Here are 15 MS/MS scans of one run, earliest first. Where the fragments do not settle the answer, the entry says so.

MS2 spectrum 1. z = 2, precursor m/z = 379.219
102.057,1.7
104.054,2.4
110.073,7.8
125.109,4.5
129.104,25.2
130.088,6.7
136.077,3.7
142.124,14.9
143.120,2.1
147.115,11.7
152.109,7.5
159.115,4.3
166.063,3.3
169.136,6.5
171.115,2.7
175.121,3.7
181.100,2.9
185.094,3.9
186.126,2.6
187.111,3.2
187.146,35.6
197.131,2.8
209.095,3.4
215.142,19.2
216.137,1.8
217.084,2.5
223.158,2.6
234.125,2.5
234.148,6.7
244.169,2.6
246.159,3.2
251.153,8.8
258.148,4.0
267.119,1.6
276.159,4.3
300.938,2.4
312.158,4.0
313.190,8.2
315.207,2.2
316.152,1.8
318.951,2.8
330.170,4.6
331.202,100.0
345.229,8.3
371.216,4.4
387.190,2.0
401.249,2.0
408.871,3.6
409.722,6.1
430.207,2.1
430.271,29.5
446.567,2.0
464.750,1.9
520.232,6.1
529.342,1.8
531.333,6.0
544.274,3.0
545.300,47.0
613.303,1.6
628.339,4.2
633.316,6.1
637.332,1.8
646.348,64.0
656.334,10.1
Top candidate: EPSVVAR
Confidence: 40%
Ions assigned:
| m/z | ion |
|---|---|
| 175.121 | y1+ |
| 246.159 | y2+ |
| 345.229 | y3+ |
| 531.333 | y5+ |
| 209.095 | b2-H2O+ |
| 102.057 | a1+ |

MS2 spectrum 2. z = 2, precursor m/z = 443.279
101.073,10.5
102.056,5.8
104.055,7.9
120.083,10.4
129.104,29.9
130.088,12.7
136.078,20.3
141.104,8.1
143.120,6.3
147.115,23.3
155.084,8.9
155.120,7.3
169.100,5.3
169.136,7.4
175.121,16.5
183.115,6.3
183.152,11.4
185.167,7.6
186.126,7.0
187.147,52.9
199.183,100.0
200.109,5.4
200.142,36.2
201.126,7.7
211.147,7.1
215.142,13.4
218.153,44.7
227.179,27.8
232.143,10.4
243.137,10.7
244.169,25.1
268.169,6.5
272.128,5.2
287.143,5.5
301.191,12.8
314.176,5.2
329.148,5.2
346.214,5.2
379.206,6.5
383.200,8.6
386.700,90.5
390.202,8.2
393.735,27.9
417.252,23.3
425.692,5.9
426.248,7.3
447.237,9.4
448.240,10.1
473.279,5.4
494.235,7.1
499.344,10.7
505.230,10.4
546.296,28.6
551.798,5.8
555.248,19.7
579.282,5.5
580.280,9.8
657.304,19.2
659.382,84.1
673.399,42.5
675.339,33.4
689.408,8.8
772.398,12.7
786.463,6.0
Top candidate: LIIEAQAK
Confidence: 95%
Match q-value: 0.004
Ions assigned:
| m/z | ion |
|---|---|
| 147.115 | y1+ |
| 218.153 | y2+ |
| 346.214 | y3+ |
| 417.252 | y4+ |
| 546.296 | y5+ |
| 659.382 | y6+ |
| 227.179 | b2+ |
| 129.104 | y1-H2O+ |
| 130.088 | y1-NH3+ |
| 200.142 | y2-H2O+ |
| 201.126 | y2-NH3+ |
| 199.183 | a2+ |
| 314.176 | internal-IEA |
| 329.148 | internal-EAQ |
| 101.073 | imm. Q |
| 102.056 | imm. E |

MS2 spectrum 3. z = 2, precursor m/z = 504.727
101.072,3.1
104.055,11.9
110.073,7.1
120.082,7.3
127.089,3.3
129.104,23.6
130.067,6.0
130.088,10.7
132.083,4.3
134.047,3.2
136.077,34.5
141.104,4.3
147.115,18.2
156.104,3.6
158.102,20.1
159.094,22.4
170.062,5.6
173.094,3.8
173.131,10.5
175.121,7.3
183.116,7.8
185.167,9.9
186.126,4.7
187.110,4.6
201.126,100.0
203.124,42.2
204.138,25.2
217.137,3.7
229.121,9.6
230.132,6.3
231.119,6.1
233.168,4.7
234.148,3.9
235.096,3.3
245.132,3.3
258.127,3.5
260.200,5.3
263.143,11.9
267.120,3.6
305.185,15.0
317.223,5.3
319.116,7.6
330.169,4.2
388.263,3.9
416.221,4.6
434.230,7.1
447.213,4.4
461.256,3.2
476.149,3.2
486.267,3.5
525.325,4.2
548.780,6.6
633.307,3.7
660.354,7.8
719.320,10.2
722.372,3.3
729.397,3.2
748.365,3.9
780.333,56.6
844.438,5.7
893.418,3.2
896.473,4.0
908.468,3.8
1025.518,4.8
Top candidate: unknown

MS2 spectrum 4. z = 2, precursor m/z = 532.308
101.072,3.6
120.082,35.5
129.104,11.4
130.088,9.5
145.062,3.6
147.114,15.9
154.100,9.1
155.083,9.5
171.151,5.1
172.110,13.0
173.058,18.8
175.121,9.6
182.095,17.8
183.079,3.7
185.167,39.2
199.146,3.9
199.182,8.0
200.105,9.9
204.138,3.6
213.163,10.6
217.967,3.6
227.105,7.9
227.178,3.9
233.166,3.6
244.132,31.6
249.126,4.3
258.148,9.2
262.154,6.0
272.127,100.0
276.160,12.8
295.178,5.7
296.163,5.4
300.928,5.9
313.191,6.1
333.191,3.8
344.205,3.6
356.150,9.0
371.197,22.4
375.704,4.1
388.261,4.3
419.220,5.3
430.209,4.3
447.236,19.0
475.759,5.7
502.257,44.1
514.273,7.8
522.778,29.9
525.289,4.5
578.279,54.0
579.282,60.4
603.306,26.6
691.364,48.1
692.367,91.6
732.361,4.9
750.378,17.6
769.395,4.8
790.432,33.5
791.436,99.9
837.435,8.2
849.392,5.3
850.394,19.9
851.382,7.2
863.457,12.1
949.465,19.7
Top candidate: ILSHVYFGK
Confidence: 75%
Ions assigned:
| m/z | ion |
|---|---|
| 147.114 | y1+ |
| 204.138 | y2+ |
| 514.273 | y4+ |
| 375.704 | y6++ |
| 837.435 | y7+ |
| 419.220 | y7++ |
| 475.759 | y8++ |
| 227.178 | b2+ |
| 129.104 | y1-H2O+ |
| 130.088 | y1-NH3+ |
| 249.126 | y4-NH3++ |
| 199.182 | a2+ |
| 120.082 | imm. F |

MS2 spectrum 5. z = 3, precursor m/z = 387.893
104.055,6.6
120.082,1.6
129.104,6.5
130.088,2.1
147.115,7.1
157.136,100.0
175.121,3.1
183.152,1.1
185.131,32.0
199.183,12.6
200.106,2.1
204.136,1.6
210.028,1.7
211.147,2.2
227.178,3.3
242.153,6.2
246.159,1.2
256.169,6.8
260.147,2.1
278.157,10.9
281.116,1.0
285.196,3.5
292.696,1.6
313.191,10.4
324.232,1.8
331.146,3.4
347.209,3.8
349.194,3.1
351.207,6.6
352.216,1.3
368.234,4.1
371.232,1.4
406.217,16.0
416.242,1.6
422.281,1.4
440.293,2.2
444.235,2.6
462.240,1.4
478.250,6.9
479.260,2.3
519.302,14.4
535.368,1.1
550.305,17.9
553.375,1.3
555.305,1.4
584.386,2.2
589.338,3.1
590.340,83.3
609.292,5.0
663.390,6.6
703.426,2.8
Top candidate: KTPIIMMTAR
Confidence: 90%
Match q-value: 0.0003
Organism: Leuconostoc gelidum
Ions assigned:
| m/z | ion |
|---|---|
| 175.121 | y1+ |
| 246.159 | y2+ |
| 347.209 | y3+ |
| 478.250 | y4+ |
| 609.292 | y5+ |
| 440.293 | b4+ |
| 553.375 | b5+ |
| 422.281 | b4-H2O+ |
| 535.368 | b5-H2O+ |
| 104.055 | imm. M |

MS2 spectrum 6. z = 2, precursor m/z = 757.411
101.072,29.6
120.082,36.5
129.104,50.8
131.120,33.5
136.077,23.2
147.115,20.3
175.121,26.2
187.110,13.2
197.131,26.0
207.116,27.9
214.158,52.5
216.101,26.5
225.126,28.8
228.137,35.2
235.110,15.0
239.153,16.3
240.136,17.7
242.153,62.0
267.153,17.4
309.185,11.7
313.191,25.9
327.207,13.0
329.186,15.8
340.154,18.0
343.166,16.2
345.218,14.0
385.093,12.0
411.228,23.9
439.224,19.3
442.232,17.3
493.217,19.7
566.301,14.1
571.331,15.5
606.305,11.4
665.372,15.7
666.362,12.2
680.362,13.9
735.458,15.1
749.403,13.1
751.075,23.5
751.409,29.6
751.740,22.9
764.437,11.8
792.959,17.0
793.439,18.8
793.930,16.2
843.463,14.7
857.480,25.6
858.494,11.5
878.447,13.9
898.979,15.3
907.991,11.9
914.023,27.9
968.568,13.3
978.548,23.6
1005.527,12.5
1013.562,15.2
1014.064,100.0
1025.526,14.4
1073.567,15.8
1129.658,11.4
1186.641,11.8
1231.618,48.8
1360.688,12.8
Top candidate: unidentified

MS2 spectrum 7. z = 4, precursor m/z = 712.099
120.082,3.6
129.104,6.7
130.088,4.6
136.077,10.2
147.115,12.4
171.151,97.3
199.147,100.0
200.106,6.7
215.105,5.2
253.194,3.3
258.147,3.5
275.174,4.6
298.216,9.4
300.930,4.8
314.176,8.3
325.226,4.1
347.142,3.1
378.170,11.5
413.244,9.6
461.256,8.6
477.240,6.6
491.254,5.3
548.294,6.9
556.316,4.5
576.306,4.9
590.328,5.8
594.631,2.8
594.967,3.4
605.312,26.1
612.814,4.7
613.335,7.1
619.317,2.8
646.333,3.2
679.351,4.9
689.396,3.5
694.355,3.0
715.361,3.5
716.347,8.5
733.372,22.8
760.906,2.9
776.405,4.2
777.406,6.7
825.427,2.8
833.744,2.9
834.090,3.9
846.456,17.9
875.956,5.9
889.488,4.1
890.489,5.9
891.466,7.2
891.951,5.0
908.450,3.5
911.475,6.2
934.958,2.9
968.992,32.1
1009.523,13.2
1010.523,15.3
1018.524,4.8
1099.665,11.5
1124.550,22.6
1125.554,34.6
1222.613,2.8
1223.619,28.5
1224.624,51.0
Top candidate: AQM(ox)PFGSIESPADDKTFVVDEDRFK
Confidence: 90%
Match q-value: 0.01
Organism: Leuconostoc gelidum
Ions assigned:
| m/z | ion |
|---|---|
| 147.115 | y1+ |
| 694.355 | y5+ |
| 908.450 | y7+ |
| 594.631 | y15+++ |
| 934.958 | y16++ |
| 733.372 | y19+++ |
| 833.744 | y22+++ |
| 200.106 | b2+ |
| 347.142 | b3+ |
| 129.104 | y1-H2O+ |
| 130.088 | y1-NH3+ |
| 548.294 | y4-NH3+ |
| 619.317 | y10-H2O++ |
| 120.082 | imm. F |
| 594.967 | y15+++ 13C |

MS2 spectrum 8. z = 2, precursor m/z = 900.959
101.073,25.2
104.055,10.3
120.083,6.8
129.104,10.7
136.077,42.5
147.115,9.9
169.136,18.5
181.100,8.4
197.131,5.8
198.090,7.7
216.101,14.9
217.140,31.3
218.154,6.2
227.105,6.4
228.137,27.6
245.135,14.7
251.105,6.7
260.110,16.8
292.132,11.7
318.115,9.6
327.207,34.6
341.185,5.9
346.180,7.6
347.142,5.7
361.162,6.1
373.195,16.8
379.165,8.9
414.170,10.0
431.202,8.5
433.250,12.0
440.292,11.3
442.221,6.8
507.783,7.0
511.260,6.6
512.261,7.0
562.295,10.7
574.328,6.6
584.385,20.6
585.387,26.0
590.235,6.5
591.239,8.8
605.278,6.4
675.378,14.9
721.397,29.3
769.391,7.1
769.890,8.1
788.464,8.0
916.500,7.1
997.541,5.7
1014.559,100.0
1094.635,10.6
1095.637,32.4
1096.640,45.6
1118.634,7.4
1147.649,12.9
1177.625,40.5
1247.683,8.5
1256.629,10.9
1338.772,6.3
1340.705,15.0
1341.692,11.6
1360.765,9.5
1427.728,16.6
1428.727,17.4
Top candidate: none found

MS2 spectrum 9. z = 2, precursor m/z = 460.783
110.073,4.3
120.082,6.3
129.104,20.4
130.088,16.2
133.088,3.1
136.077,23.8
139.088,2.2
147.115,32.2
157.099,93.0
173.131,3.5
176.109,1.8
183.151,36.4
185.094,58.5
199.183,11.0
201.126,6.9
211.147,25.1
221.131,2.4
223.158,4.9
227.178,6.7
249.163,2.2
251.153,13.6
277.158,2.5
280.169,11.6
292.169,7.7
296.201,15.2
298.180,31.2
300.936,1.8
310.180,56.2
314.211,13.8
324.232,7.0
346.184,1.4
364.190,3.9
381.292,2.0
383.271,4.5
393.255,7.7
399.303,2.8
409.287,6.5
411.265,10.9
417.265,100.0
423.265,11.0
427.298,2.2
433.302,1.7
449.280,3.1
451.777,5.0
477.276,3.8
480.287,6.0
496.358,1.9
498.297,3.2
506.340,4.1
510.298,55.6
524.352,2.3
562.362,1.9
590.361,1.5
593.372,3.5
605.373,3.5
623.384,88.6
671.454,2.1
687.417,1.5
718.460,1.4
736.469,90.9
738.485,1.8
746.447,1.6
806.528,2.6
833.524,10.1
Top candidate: not identified

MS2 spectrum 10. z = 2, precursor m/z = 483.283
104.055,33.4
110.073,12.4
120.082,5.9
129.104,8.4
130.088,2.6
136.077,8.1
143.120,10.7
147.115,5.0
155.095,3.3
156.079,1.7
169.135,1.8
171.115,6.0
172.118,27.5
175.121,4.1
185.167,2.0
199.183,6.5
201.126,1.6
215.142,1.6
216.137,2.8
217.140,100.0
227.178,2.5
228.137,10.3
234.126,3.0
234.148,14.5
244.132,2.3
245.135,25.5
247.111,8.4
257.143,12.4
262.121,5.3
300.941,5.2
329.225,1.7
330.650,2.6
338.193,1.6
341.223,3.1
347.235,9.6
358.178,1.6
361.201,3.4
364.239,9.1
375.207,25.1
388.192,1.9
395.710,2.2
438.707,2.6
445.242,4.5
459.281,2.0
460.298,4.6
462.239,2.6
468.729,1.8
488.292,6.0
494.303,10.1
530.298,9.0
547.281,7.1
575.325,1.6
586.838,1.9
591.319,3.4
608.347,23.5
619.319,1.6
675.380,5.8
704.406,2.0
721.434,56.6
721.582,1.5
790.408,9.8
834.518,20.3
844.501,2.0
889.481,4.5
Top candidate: unassigned

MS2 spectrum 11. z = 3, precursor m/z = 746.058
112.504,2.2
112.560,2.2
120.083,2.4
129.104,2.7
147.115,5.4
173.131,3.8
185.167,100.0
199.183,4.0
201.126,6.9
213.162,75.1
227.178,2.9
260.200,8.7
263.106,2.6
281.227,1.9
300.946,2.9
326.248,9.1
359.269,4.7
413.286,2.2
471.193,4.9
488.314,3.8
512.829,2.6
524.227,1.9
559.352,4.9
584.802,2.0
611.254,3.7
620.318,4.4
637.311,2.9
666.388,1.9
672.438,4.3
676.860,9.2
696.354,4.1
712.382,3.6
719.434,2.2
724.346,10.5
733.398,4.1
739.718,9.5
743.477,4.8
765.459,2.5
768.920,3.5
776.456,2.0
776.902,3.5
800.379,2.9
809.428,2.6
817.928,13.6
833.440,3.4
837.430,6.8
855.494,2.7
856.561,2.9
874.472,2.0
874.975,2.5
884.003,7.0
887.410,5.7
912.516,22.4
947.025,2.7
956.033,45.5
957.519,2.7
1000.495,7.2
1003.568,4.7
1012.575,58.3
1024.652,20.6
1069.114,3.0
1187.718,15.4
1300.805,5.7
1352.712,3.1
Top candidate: AQQREASLALGDVGTSRYWK
Confidence: 40%
Ions assigned:
| m/z | ion |
|---|---|
| 147.115 | y1+ |
| 584.802 | y10++ |
| 1352.712 | y12+ |
| 676.860 | y12++ |
| 733.398 | y13++ |
| 776.902 | y14++ |
| 129.104 | y1-H2O+ |
Likely also present: VILSGGGTGGHIYPALALAEVIK [z=3] - b2+ 213.162, y2+ 260.200, b3+ 326.248, y3+ 359.269, y4+ 488.314, y5+ 559.352, y6+ 672.438, y7+ 743.477, y8+ 856.561, y10+ 1024.652, y11+ 1187.718, y12+ 1300.805

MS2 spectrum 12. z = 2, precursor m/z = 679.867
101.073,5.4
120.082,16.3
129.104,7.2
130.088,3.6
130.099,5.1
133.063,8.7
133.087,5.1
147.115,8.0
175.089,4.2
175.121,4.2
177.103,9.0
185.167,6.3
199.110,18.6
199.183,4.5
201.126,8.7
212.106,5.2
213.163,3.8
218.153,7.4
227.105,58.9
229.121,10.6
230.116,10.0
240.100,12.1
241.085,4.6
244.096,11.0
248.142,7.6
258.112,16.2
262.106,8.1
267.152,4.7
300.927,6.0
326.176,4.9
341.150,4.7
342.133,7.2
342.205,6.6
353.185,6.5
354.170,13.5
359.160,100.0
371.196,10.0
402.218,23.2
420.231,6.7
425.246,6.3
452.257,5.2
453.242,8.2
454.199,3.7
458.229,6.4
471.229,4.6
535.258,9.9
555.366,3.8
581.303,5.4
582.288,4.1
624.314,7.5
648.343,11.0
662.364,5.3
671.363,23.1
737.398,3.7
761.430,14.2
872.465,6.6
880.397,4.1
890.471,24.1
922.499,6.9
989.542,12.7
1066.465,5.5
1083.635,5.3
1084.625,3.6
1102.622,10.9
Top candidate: no peptide assigned

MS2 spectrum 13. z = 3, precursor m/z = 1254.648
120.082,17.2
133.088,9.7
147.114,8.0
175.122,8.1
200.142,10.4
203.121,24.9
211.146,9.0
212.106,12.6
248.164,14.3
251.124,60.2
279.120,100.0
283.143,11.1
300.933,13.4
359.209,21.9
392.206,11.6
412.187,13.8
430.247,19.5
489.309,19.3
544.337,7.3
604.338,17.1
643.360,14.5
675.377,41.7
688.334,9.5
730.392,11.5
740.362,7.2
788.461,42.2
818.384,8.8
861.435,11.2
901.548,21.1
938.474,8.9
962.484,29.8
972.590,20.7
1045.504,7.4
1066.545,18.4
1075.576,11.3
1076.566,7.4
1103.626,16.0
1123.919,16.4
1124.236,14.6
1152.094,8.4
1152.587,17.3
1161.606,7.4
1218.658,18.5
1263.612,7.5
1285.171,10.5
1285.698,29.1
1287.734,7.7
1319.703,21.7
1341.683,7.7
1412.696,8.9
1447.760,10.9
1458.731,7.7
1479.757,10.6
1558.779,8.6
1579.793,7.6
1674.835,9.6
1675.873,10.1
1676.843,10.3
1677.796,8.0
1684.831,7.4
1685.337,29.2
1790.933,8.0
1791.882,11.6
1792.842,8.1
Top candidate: no peptide assigned

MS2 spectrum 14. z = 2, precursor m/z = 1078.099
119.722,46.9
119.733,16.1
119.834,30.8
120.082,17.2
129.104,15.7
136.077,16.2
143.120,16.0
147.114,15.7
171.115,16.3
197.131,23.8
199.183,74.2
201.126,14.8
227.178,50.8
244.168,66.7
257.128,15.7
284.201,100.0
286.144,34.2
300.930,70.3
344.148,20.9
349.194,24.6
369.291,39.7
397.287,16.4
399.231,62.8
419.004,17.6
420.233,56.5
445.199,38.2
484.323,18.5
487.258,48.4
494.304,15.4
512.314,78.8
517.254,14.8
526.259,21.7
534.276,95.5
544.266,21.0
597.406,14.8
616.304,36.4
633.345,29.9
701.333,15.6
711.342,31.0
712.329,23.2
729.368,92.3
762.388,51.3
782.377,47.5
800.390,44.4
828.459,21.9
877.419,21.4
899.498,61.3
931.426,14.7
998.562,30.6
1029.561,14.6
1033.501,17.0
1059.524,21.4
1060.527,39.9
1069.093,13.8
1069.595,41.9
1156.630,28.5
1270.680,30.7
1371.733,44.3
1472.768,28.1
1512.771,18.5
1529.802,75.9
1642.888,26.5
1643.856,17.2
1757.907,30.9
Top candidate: not identified

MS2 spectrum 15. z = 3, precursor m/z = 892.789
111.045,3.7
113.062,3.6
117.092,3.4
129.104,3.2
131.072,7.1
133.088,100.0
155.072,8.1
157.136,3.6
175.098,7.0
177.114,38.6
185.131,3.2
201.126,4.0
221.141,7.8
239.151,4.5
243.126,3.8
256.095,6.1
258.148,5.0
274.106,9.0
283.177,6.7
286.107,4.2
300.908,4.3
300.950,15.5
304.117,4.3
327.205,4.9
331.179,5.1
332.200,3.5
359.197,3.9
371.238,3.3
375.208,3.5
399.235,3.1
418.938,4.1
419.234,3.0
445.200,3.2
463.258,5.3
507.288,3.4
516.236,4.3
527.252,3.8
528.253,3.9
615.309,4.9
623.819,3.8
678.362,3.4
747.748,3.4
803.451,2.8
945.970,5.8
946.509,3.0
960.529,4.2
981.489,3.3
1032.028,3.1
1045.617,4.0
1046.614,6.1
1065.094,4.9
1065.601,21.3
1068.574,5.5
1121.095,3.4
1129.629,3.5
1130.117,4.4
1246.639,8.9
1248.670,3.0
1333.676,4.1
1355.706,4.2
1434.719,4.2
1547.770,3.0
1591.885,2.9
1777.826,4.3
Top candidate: none found

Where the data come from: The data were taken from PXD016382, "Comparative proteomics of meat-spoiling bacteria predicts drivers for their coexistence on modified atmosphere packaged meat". The sample: material: bacterial cells; medium: meat simulation medium; time: exponential growth phase. Digestion protease: trypsin. Instrument: Q Exactive HF-X (fragmentation by HCD).